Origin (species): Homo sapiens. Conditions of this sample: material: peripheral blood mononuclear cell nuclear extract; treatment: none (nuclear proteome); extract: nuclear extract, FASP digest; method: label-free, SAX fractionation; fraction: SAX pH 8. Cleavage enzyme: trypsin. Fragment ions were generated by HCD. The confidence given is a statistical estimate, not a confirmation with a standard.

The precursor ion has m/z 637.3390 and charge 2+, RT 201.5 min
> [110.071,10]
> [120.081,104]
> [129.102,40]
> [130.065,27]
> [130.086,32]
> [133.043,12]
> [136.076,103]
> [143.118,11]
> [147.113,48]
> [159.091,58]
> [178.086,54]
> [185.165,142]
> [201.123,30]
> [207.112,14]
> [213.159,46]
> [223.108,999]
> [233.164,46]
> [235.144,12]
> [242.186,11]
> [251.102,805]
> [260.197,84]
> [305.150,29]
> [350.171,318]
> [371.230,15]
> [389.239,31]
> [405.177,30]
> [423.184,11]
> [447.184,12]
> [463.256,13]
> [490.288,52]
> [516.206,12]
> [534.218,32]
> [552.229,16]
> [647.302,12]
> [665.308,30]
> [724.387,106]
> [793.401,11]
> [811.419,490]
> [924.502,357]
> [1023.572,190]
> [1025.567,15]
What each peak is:
immonium F: 120.081
y1-H2O: 129.102
y1-NH3: 130.086
immonium Y: 136.076
y1: 147.113
internal VI-CO: 185.165
internal IS: 201.123
internal VI: 213.159
a2: 223.108
y2-H2O: 242.186
b2: 251.102
y2: 260.197
b3: 350.171
y3-H2O: 371.230
y3: 389.239
b4: 463.256
y4: 490.288
y6: 724.387
y7-H2O: 793.401
y7: 811.419
y8: 924.502
y9: 1023.572
Peptide: SYVISSFTELK, probability 0.99
Elemental formula: C59H92N12O19; Calculated monoisotopic mass: 1272.6602 Da; Mass error: +2.6 ppm; Intensity explained: 90%; Bonds covered: 8 of 10; Protein: 1-phosphatidylinositol 4,5-bisphosphate phosphodiesterase beta-2 (PLCB2, Q00722); Protein's organism: Homo sapiens; Neutral mass: 1272.663 Da